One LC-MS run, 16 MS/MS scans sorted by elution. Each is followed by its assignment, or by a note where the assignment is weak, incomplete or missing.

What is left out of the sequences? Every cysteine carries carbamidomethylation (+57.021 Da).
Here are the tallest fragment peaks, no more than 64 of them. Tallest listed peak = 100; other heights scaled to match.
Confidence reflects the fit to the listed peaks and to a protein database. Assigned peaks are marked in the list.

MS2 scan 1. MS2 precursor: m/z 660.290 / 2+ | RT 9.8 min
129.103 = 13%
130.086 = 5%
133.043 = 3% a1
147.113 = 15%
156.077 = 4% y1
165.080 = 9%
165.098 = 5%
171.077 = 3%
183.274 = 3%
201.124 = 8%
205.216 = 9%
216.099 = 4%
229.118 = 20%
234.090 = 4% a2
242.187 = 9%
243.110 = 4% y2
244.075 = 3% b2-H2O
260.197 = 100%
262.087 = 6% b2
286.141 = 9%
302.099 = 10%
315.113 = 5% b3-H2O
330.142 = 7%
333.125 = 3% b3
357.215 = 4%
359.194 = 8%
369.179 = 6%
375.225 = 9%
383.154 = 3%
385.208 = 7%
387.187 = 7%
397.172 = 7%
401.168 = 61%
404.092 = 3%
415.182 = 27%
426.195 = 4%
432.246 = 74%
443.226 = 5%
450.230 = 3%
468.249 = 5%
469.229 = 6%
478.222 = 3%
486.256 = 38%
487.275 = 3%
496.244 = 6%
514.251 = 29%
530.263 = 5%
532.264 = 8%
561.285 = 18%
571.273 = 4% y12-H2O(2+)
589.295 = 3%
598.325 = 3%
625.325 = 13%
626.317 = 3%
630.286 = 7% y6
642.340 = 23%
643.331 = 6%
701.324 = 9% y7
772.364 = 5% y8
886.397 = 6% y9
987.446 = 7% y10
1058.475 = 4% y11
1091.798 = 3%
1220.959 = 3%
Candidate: CTATNAAGTTQSH
Confidence: 0.90

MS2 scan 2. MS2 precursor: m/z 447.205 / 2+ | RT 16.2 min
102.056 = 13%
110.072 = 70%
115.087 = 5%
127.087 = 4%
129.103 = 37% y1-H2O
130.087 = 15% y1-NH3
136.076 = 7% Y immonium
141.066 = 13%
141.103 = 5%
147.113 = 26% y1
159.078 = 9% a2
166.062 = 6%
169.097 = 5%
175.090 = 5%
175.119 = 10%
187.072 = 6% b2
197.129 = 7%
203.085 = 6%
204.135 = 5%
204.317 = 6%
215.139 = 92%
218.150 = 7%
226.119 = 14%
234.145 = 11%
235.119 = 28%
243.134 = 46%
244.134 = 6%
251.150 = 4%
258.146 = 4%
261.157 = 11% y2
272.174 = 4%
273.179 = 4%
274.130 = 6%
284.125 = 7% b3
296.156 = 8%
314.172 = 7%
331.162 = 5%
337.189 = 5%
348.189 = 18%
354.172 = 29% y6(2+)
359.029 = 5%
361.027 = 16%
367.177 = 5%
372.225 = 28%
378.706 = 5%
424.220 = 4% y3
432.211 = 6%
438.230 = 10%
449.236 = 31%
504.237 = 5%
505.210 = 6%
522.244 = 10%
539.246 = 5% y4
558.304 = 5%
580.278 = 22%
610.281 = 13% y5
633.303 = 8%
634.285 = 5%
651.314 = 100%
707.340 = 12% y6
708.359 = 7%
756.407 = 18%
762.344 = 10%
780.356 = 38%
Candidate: ADPADYNK
Confidence: 0.99

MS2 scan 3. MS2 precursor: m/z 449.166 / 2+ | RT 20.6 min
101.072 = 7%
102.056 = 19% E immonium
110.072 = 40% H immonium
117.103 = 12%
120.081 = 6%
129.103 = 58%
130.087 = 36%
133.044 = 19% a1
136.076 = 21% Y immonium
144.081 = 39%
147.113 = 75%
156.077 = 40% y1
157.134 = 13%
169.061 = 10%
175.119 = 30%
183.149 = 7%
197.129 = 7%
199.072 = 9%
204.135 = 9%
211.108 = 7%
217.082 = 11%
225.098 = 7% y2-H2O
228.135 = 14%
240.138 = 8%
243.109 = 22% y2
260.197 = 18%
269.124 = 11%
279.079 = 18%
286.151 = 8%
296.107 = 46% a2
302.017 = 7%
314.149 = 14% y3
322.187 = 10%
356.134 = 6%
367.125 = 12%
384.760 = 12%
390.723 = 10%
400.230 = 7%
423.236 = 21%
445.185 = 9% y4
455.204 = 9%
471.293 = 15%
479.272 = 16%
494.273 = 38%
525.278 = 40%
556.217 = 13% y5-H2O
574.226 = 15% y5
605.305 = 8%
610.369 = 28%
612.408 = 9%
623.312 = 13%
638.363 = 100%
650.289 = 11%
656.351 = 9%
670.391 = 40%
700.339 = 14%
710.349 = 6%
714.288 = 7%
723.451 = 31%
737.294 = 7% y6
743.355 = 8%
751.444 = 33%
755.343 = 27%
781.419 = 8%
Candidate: CYEMASH
Confidence: 0.95

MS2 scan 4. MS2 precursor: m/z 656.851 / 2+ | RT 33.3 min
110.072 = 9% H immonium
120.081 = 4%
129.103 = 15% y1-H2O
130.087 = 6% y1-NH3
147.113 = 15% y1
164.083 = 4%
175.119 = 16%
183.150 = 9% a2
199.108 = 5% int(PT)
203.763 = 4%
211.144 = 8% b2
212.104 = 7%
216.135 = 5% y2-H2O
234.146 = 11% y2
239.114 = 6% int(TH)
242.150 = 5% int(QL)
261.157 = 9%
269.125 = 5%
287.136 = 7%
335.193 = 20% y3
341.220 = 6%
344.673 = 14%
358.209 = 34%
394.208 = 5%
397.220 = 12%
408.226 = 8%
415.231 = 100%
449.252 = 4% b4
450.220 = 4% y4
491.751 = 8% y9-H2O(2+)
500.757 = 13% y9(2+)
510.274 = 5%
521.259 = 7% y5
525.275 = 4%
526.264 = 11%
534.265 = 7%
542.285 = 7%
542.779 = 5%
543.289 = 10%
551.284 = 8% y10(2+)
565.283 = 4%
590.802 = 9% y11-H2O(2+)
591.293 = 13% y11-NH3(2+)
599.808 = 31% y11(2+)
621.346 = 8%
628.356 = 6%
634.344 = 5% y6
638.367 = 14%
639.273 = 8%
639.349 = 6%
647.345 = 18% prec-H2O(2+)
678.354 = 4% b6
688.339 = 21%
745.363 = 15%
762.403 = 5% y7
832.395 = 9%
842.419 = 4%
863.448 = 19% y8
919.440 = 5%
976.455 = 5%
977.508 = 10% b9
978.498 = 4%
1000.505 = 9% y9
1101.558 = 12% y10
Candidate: LPTHTQLADTSK with an M+1 precursor
Confidence: 0.99

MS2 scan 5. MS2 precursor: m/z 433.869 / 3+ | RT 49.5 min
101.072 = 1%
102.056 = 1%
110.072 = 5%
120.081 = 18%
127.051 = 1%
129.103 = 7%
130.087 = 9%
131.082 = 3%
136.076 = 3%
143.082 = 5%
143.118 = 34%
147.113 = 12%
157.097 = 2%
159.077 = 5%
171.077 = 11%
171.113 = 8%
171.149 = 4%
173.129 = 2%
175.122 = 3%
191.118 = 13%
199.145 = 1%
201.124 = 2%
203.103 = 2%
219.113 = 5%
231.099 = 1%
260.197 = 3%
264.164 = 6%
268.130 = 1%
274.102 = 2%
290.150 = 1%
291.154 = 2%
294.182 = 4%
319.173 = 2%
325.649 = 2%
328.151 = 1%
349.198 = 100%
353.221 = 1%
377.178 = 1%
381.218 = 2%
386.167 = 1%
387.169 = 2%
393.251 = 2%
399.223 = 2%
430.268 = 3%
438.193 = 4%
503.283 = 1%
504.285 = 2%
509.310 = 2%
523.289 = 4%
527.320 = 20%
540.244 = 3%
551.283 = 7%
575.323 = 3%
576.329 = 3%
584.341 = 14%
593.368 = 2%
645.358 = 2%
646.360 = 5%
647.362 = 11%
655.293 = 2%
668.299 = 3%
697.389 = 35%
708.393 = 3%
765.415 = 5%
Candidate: no peptide assigned

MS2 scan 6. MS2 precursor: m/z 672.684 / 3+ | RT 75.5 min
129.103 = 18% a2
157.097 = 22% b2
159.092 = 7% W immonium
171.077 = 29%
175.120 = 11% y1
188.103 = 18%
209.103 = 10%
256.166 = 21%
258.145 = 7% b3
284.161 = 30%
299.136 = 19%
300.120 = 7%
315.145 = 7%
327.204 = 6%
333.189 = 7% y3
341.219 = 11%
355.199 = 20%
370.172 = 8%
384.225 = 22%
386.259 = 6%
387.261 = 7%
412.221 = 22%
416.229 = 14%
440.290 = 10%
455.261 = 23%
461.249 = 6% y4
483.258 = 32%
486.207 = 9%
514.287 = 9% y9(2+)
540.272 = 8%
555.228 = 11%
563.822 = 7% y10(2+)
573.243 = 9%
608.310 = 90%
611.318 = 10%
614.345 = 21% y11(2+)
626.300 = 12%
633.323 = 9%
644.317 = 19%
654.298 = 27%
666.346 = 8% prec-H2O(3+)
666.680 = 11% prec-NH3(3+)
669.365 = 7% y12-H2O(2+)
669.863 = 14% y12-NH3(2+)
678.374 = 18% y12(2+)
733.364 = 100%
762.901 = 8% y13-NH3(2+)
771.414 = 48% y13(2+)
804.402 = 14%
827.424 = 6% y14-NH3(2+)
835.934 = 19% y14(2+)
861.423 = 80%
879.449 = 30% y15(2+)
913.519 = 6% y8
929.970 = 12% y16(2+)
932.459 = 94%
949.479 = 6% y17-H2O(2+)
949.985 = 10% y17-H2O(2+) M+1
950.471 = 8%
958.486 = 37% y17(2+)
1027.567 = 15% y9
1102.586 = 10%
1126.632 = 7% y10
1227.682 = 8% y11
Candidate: VGTSEWQTVNNKPIQGTR with an M+1 precursor
Confidence: 0.99

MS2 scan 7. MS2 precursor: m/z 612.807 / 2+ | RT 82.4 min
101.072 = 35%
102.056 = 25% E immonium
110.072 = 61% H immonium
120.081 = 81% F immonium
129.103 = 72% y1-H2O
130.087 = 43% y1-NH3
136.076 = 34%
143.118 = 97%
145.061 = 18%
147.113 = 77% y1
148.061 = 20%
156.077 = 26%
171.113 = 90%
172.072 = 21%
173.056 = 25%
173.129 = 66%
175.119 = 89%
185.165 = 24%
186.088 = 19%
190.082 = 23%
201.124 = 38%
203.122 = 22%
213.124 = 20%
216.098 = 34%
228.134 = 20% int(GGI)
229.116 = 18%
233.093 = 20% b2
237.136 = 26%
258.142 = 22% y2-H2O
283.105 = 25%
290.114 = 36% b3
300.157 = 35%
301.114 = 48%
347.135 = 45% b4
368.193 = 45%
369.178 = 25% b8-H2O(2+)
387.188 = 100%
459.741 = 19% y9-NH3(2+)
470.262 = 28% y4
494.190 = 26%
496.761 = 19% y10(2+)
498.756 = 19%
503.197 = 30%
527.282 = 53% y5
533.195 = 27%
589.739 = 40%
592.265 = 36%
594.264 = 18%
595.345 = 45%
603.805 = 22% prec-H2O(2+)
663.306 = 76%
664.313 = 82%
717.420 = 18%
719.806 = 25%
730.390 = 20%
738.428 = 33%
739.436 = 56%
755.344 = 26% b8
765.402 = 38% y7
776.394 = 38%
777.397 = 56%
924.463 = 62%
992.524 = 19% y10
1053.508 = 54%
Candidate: [Formyl]-GFGGITHGPPEK
Confidence: 0.85

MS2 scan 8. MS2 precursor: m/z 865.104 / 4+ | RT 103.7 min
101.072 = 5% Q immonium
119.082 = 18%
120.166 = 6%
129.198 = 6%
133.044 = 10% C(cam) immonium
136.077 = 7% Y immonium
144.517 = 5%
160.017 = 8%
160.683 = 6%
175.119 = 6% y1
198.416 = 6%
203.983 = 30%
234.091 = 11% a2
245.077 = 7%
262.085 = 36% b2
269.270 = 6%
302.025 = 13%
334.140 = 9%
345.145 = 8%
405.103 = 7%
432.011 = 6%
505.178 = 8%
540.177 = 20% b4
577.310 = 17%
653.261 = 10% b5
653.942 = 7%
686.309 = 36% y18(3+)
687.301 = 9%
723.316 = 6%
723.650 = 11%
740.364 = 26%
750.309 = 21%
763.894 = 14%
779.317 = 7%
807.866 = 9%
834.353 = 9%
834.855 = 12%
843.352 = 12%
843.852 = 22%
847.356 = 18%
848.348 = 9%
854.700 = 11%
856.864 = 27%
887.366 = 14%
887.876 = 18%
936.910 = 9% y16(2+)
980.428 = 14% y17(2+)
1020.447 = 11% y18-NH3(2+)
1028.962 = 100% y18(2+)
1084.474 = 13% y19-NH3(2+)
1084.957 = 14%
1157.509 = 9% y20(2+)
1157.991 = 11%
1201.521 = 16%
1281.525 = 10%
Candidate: TCYDIDECSEQPSVCGSHTICNNHP[Oxidation]GTFR
Confidence: 0.15
Could also be: TCYDIDECSEQPSVCGSH[Oxidation]TICNNHPGTFR 0.10; TCYDIDECSEQPSVCGSHTICNNH[Oxidation]PGTFR 0.10

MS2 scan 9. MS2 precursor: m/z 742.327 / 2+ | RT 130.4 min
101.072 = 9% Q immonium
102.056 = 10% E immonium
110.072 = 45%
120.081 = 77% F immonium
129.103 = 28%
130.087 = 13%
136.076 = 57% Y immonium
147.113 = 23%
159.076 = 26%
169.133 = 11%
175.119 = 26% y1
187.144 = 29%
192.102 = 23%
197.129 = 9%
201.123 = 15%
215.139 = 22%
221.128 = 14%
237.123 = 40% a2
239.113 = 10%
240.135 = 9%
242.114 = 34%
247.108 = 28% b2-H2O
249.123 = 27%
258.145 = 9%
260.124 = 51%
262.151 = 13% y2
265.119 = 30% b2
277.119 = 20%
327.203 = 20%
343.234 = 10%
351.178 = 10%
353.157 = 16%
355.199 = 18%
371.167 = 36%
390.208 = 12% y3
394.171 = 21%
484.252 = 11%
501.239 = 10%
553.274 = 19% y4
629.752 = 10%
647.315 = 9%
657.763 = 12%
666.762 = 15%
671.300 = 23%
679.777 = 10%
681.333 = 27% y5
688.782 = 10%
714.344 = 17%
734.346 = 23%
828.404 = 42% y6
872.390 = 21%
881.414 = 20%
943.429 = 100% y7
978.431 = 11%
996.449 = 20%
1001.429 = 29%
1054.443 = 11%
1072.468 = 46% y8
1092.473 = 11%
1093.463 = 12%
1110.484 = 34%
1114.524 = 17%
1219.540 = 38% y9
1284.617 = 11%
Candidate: YTFEN[Deamidated]FQYQSR
Confidence: 0.99

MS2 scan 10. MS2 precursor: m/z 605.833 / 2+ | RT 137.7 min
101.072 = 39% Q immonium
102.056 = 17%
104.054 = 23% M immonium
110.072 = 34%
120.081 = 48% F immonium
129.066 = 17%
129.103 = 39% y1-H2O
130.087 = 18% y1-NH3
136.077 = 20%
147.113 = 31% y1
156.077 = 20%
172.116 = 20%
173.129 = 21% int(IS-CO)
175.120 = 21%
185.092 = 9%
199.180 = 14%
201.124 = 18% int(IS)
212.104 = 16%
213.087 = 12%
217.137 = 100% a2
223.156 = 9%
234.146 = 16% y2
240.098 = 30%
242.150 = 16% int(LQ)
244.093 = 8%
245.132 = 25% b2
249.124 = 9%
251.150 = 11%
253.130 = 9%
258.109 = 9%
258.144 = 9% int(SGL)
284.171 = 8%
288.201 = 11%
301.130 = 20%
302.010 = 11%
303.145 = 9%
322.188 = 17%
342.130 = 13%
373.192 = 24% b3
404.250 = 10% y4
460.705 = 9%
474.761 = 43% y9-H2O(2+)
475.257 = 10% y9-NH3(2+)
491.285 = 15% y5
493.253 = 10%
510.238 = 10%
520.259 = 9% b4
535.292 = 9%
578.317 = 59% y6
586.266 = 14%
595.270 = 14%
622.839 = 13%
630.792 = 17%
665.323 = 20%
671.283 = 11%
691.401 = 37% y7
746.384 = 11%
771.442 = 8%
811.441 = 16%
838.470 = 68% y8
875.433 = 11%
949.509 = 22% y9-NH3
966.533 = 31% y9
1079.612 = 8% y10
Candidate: MLQFISSGLSK
Confidence: 0.90

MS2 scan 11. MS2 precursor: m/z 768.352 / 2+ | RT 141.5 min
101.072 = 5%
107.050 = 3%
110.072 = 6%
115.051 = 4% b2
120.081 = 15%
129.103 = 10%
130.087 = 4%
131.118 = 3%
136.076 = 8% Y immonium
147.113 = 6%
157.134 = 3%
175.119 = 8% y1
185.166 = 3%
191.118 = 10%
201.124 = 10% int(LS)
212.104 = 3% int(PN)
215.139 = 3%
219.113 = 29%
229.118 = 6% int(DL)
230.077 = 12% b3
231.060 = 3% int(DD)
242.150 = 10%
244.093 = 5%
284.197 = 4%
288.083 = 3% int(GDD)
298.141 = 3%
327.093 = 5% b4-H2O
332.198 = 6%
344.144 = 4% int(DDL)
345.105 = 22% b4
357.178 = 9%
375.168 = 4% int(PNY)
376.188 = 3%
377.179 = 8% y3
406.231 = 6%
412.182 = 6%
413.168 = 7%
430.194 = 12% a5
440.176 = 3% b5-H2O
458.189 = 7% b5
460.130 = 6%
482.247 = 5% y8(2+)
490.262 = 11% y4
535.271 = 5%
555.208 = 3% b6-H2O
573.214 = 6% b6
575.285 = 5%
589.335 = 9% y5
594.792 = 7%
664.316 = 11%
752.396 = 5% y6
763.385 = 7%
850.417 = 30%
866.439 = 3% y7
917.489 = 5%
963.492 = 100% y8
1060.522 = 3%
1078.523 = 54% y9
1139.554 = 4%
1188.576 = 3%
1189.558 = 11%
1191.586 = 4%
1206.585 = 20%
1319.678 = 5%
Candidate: GGDDLDPNYVLSS[Formyl]R
Confidence: 0.45
Could also be: GGDDLDPNYVLS[Formyl]SR 0.45

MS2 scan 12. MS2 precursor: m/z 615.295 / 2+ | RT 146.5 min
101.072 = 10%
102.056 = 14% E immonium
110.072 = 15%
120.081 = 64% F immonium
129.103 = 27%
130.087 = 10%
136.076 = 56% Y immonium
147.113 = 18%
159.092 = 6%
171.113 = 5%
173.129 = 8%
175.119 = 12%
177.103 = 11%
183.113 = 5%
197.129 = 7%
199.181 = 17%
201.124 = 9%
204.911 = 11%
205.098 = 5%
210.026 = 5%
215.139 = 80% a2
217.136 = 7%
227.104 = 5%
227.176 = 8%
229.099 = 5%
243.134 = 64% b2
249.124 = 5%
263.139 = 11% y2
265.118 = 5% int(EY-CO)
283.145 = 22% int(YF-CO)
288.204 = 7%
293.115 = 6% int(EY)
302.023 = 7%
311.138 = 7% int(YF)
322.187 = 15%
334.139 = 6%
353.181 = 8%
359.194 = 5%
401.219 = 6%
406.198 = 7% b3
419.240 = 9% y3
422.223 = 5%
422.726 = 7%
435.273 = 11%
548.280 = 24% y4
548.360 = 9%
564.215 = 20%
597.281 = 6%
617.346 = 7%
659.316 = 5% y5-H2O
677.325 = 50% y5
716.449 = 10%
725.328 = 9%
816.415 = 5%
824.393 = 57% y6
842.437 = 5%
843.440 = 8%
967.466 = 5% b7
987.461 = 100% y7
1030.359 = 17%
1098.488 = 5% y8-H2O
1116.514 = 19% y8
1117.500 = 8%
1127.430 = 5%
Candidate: LEYFEERPF
Confidence: 0.99

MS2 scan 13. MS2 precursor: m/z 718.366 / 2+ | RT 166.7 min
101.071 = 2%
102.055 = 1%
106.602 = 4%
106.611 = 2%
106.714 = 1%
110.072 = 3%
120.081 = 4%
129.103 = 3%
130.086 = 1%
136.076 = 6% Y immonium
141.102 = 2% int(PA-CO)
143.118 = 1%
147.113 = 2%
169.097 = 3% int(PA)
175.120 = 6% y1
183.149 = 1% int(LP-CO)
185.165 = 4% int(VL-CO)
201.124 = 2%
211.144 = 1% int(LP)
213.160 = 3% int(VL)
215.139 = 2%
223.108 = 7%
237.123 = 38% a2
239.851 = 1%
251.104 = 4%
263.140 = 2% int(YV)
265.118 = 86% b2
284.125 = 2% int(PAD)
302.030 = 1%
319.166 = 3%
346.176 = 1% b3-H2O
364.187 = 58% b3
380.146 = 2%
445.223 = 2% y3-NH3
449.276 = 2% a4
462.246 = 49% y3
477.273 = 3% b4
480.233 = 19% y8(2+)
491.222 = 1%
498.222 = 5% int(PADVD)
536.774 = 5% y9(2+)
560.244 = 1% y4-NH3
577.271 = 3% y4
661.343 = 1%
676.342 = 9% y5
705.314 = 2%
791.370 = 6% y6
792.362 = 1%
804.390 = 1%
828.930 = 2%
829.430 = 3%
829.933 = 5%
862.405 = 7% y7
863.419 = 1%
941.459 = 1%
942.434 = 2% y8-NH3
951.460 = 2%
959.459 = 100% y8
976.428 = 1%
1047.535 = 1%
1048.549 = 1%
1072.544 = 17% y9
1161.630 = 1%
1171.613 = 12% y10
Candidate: TYVLPADVDPW[Trp->Kynurenin]R
Confidence: 0.90

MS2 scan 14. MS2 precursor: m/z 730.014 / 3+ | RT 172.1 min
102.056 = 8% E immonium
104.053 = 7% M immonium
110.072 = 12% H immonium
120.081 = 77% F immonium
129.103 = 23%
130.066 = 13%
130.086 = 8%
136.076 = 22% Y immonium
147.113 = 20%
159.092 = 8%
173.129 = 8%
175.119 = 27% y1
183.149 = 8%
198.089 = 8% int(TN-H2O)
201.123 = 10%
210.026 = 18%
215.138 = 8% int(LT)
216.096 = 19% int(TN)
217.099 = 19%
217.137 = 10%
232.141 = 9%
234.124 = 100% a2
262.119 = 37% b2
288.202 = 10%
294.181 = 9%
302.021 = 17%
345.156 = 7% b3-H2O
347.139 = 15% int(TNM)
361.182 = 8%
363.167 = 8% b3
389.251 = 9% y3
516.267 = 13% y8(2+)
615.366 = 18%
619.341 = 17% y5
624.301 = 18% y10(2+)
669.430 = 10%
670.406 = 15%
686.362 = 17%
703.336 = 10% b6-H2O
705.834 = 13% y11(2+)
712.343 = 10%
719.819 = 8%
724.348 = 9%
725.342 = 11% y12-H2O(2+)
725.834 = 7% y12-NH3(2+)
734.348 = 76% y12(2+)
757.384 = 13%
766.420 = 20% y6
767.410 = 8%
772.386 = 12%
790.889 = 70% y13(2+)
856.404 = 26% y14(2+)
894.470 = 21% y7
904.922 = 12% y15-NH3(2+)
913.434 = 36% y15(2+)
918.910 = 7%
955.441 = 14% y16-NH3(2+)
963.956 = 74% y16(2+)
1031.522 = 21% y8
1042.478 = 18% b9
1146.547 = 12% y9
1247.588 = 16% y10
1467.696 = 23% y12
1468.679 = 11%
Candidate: NFTNMLGYTDHQFTELTR
Confidence: 0.99

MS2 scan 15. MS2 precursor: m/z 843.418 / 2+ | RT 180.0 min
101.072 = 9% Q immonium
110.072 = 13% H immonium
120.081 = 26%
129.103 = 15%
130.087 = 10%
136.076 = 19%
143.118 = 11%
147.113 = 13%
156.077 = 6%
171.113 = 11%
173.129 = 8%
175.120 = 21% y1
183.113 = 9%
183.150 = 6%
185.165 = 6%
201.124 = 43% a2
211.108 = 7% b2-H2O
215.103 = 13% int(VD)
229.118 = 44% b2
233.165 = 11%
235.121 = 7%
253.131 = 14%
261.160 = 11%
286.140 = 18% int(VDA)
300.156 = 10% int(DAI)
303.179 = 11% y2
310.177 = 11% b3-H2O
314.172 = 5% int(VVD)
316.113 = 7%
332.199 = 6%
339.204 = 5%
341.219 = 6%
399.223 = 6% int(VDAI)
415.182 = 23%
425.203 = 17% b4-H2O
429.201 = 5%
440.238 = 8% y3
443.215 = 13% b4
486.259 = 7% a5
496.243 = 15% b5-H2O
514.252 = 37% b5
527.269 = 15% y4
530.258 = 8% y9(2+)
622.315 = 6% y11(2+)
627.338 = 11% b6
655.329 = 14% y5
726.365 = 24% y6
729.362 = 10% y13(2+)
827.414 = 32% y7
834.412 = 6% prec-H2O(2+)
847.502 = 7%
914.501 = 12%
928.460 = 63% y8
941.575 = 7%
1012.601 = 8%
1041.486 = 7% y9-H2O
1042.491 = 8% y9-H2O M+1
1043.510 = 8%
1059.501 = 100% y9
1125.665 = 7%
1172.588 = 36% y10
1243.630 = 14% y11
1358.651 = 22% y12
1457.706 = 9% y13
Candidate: EVVDAIMTTAQSHQR
Confidence: 0.99

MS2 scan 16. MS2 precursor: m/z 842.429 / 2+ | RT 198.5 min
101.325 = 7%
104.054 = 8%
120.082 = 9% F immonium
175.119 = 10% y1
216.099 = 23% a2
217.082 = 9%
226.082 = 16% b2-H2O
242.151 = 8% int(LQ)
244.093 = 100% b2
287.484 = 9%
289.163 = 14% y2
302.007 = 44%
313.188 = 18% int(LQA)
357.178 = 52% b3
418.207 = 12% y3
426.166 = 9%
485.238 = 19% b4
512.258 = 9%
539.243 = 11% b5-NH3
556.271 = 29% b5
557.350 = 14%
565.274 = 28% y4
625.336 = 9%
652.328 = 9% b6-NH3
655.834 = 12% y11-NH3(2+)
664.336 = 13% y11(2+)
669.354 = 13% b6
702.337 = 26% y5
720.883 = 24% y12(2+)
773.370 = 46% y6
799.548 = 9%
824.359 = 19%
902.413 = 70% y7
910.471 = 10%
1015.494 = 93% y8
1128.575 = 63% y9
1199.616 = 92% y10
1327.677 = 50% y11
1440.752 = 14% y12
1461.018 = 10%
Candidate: NELQALIEAHFENR
Confidence: 0.99

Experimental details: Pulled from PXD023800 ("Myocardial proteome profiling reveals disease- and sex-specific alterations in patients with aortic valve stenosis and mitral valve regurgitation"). The sample was prepared from Homo sapiens. Left ventricular myocardial biopsies from patients with aortic valve stenosis, mitral valve regurgitation and healthy donor hearts were profiled by label-free proteomics to find disease- and sex-specific protein changes. Individual samples were measured on an Orbitrap Fusion, and a pooled reference peptide mix from all groups was measured on a Q Exactive HF-X. The sample: run type: pooled QC; method: Q Exactive HF-X, label-free data-dependent acquisition, unfractionated. Digestion of the proteins employed trypsin. Peptides were fragmented with HCD.